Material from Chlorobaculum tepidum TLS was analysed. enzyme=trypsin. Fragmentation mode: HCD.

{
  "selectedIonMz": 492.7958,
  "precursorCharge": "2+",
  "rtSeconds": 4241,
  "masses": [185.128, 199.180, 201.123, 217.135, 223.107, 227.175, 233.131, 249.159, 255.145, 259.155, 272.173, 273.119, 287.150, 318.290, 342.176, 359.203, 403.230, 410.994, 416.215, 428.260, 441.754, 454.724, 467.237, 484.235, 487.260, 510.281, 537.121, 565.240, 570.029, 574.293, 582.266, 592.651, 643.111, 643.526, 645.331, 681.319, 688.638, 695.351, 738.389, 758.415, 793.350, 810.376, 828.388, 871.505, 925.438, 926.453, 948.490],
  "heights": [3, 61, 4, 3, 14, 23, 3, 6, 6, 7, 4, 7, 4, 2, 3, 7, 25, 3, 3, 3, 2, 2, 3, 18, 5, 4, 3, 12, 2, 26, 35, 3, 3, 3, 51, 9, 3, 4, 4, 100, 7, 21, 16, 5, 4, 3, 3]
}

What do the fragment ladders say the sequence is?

The 2+ precursor at m/z 492.7958 corresponds to a neutral mass of 983.577 Da.

y ions read from the C-terminal end; the starting point is water plus a proton (19.018):
y2 272.173: +253.155 = a gap consistent with P + R
y3 359.203: +87.030 = S
y4 487.260: +128.057 = Q
y5 574.293: +87.033 = S
y6 645.331: +71.038 = A
y7 758.415: +113.084 = L/I
y8 871.505: +113.090 = L/I
Mass difference, last y ion to MH+: 113.08 = L/I

These steps get as far as LLLASQS[253.155], leaving the gaps open. L stands for leucine or isoleucine, which have the same mass.

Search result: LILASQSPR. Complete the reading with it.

253.155: PR, 253.154 by calculation
Its calculated mass is 983.576 Da, and the precursor gives 983.577.

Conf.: high, 99%
Ions assigned: 272.173 = y2; 359.203 = y3; 487.260 = y4; 574.293 = y5; 645.331 = y6; 758.415 = y7; 871.505 = y8; 227.175 = b2; 255.145 = y2-17; 342.176 = y3-17; 199.180 = a2; 185.128 = LA internal
Further peaks fit a co-eluting peptide: RFYDIDR, charge 2, m/z 492.75; its peaks: 403.230 = y3; 467.237 = b3; 582.266 = b4; 681.319 = y5; 695.351 = b5; 810.376 = b6; 828.388 = y6